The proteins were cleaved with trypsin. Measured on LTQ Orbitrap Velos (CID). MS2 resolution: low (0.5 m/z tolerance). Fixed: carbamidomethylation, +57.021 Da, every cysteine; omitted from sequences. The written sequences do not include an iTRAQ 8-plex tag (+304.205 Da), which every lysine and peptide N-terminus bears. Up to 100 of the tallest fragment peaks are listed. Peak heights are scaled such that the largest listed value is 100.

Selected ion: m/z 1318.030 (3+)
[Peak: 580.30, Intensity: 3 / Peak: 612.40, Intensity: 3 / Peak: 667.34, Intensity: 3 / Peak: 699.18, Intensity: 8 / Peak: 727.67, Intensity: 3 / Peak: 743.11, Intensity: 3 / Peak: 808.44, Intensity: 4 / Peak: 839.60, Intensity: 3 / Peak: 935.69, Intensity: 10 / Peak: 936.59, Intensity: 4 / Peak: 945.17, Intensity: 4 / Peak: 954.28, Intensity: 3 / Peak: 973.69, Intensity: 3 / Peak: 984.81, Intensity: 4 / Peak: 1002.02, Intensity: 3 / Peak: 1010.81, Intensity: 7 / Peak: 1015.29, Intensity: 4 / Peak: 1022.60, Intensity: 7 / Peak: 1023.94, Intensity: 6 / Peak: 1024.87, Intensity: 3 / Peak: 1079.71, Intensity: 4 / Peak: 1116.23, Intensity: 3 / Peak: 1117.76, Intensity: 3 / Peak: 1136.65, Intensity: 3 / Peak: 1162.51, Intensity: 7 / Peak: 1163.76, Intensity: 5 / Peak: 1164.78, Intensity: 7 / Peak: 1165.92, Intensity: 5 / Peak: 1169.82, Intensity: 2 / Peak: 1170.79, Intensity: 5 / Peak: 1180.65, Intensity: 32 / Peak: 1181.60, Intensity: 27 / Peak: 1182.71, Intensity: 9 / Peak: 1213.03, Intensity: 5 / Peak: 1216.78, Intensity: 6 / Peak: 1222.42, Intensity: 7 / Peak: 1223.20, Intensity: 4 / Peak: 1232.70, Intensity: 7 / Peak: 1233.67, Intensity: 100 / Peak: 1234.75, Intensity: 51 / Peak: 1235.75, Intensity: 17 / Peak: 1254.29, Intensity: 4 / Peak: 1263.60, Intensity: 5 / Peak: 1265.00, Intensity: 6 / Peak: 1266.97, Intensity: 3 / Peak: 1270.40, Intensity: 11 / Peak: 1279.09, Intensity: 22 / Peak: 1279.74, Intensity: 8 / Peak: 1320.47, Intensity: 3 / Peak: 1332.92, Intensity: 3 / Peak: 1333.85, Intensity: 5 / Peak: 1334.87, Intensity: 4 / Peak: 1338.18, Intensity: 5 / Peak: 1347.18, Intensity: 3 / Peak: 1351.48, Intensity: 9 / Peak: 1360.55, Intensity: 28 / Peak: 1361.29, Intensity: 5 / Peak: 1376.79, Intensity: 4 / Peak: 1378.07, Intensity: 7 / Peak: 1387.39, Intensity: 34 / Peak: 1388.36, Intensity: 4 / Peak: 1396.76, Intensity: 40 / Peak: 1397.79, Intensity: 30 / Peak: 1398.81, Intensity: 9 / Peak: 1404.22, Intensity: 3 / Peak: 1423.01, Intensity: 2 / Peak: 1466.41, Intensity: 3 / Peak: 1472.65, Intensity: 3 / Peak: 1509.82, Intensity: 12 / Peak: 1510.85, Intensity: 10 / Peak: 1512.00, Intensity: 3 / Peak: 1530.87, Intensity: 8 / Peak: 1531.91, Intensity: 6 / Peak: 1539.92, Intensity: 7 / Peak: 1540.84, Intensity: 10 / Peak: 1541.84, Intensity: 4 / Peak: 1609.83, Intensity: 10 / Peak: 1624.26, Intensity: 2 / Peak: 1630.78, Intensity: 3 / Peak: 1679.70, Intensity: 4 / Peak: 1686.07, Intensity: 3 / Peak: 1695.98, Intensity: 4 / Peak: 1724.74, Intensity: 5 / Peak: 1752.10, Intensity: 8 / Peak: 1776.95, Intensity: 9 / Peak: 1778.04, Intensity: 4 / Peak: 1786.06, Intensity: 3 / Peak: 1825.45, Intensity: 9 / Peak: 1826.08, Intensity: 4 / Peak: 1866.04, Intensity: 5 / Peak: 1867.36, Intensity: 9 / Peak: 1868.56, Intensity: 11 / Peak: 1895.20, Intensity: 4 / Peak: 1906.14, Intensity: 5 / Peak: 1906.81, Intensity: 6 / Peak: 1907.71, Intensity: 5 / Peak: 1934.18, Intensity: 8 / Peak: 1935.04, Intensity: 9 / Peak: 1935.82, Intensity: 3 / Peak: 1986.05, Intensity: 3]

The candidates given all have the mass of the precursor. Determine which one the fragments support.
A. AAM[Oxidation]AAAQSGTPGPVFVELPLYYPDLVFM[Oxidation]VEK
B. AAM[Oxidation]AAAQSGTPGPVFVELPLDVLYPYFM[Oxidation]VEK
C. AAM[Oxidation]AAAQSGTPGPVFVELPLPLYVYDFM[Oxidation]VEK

AAM[Oxidation]AAAQSGTPGPVFVELPLDVLYPYFM[Oxidation]VEK (B). Count the b and y ions that match: 16 for A, 19 for B and 14 for C.

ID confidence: 0.99
Interpreted peaks: y2 (580.30), y5 (973.69), y6 (1136.65), y7 (1233.67), y8 (1396.76), y8^2 (699.18), y9 (1509.82), y13 (1934.18), y20^2 (1338.18), b7 (935.69), b8 (1022.60), b10 (1180.65), b14 (1530.87), b15^2 (839.60), b16 (1776.95), b17 (1906.14), b23^2 (1279.09), b24^2 (1360.55), y4-H2O (808.44), b24-H2O^2 (1351.48), b7 iso1 (936.59), b10 iso1 (1181.60), y7 iso1 (1234.75), y8 iso1 (1397.79), y9 iso1 (1510.85), b14 iso1 (1531.91), b16 iso1 (1778.04), y13 iso1 (1935.04)